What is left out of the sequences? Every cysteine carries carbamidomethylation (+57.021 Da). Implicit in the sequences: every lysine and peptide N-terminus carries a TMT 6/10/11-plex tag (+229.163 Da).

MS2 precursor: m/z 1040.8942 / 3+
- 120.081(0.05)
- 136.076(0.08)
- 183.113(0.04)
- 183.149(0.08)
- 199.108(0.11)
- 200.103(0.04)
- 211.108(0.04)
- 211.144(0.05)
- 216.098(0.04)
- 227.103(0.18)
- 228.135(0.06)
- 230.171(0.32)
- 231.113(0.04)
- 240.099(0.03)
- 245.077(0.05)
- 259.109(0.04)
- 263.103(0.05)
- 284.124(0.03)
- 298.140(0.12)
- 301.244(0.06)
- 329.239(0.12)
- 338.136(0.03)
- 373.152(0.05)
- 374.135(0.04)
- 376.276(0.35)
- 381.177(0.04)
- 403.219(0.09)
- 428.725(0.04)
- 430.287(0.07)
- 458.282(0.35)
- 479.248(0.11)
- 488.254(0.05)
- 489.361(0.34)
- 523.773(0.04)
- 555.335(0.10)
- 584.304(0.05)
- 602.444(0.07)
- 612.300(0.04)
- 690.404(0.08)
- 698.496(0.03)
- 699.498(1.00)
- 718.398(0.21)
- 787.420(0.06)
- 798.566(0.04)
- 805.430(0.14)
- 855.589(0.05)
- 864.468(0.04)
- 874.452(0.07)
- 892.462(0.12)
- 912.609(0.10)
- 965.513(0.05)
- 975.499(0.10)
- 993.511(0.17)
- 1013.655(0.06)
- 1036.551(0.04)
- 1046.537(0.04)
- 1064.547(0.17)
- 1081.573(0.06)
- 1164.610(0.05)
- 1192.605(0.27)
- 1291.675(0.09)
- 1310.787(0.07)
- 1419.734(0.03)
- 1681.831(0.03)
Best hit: VEPYSSTAQVQFDEPEATGGVPILK (secure)
Error: +5.6 ppm; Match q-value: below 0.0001; Precursor neutral mass: 3119.661 Da
Assigned peaks: 699.498 [y4] | 458.282 [b2] | 376.276 [y1] | 489.361 [y2] | 230.171 [intact tag] | 1192.605 [b9] | 718.398 [b4] | 227.103 [int EP] | 993.511 [b7] | 1064.547 [b8] | 805.430 [b5] | 298.140 [int PEA] | 329.239 [b1] | 892.462 [b6] | 199.108 [int EP-CO] | 975.499 [b7-H2O] | 912.609 [y7] | 555.335 [b3] | 1291.675 [b10] | 690.404 [a4] | 136.076 [immonium Y] | 183.149 [int PI-CO] | 602.444 [y3] | 430.287 [a2] | 874.452 [b6-H2O] | 1310.787 [y11] | 228.135 [int QV] | 301.244 [a1] | 1013.655 [y8] | 787.420 [b5-H2O] | 1164.610 [a9] | 211.144 [int PI] | 245.077 [int DE] | 120.081 [immonium F] | 263.103 [int FD] | 965.513 [a7] | 855.589 [y6] | 1046.537 [b8-H2O] | 200.103 [int AQ] | 798.566 [y5] | 864.468 [a6] | 216.098 [int TGG] | 1036.551 [a8] | 338.136 [int YSS] | 1419.734 [b11] | 1681.831 [b13]

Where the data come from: Taxon: Mus musculus. The proteins had been digested by trypsin. The peptides were measured on Orbitrap Fusion Lumos.